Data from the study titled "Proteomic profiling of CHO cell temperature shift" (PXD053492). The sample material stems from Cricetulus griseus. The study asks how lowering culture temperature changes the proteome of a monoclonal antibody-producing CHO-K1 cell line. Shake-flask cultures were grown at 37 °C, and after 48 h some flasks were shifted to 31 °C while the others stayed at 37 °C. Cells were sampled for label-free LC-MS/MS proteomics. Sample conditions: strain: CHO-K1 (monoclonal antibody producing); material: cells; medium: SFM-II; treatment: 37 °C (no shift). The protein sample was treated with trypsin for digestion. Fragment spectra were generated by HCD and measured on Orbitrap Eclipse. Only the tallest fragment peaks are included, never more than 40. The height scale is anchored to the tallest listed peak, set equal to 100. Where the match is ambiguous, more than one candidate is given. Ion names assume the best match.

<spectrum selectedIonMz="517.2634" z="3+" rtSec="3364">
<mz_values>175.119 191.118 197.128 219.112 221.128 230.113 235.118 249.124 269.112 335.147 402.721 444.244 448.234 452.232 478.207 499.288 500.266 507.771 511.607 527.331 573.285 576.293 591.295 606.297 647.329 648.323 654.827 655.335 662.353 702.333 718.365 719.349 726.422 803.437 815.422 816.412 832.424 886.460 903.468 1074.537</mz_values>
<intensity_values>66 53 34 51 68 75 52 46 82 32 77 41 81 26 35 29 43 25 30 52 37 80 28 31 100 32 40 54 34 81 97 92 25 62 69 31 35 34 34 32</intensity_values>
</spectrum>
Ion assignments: y1 at 175.119, int(PH) at 235.118, y2 at 335.147, y3 at 448.234, b9^2 at 452.232, int(PHNE) at 478.207, b6-NH3 at 573.285, y4 at 576.293, y10^2 at 606.297, y5 at 647.329, y11^2 at 654.827, y6 at 718.365, b7 at 719.349, b8 at 832.424, b9 at 903.468, y9 at 1074.537
Interpretation: AGLPHNEIAAQIC(+57.02)R
ID confidence: confident, 99%
Could also be: nothing close
Mods: carbamidomethylation on C13
Precursor mass error: -9.5 ppm
Explained intensity: 43%
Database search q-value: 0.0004
Order taken from the database: A1-L3, N6-E7